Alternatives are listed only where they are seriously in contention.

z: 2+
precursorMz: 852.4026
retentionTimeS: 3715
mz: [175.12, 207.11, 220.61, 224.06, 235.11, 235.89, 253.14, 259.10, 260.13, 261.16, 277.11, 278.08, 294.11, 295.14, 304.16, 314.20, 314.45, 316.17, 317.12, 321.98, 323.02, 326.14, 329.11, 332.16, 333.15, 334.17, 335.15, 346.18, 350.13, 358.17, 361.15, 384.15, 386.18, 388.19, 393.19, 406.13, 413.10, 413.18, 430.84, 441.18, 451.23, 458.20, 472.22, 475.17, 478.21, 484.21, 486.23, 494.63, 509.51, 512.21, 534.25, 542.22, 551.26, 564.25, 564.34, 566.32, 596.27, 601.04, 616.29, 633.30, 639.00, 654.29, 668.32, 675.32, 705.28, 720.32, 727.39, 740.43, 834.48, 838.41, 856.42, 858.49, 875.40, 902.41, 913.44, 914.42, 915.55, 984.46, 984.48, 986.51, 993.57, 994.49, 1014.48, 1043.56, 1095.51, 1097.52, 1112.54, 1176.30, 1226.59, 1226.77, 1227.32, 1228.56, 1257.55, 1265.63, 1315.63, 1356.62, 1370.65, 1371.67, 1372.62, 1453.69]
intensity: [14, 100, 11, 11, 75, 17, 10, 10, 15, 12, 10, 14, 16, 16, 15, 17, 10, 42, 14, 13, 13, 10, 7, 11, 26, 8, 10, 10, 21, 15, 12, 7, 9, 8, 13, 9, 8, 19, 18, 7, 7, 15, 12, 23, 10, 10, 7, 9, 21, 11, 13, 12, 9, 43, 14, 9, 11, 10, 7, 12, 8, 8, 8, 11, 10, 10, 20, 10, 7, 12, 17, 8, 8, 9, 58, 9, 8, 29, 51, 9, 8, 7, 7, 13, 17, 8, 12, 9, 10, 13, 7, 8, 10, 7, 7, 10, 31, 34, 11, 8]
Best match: SFVGSNQAGEYIFER
Probability correct: 99%
Mods: none | Calculated monoisotopic mass: 1702.7951 Da | Precursor error: -2.6 ppm | Cleavages seen: 11 of 14 | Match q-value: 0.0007 | Precursor neutral mass: 1702.791 Da | Termini: one end was not made by the enzyme
Explained peaks: 175.12 y1+ +R; 304.16 y2+ +E; 451.23 y3+ +F; 727.39 y5+ +YI; 856.42 y6+ +E; 913.44 y7+ +G; 984.48 y8+ +A; 1112.54 y9+ +Q; 1226.59 y10+ +N; 1370.65 y12+ +GS; 235.11 b2+ +SF; 720.32 b7+; 838.41 y6-H2O+; 1095.51 y9-NH3+; 316.17 b3-H2O+; 207.11 a2+; 358.17 internal VGSN; 1371.67 y12+ isotope

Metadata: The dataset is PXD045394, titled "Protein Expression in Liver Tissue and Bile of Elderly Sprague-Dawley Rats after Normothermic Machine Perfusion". organism=Rattus norvegicus. The enzyme used for digestion was trypsin. Acquired on impact II.